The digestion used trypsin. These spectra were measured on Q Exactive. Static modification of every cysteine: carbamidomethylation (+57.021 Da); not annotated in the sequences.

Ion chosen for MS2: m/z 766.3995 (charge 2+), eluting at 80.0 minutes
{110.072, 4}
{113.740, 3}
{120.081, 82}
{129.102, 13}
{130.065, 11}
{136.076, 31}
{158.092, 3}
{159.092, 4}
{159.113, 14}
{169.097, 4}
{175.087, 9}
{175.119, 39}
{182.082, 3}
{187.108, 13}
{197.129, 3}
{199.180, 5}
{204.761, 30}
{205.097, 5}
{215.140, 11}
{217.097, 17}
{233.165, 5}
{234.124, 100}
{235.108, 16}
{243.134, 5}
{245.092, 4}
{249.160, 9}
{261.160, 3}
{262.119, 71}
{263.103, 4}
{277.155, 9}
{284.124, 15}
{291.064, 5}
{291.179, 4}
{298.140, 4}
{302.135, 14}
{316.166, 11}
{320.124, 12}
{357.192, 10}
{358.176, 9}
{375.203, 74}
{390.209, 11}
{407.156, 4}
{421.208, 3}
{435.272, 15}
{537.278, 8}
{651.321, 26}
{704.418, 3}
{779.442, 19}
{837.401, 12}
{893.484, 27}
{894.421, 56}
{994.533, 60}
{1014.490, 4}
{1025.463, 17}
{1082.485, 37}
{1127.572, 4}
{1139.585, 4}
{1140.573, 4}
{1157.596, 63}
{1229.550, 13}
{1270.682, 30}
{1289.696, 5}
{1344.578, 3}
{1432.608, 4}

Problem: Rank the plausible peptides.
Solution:
- NFLYTNGTSVFIR	99%

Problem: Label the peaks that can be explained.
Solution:
  175.12 y1
  435.27 y3
  779.44 y7
  893.48 y8
  994.53 y9
  1157.60 y10
  1270.68 y11
  262.12 b2
  375.20 b3
  158.09 y1-NH3
  1139.59 y10-H2O
  1140.57 y10-NH3
  245.09 b2-NH3
  357.19 b3-H2O
  358.18 b3-NH3
  234.12 a2
  159.11 int SV-CO
  169.10 int SV-H2O
  187.11 int SV
  233.17 int FL-CO
  249.16 int LY-CO
  261.16 int FL
  277.16 int LY
  120.08 imm. F
  136.08 imm. Y

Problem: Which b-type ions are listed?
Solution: b2 and b3.

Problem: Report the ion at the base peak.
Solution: The ion observed at m/z 234.124 is a2. It represents the first 2 residues (NF), charge 1+, minus CO.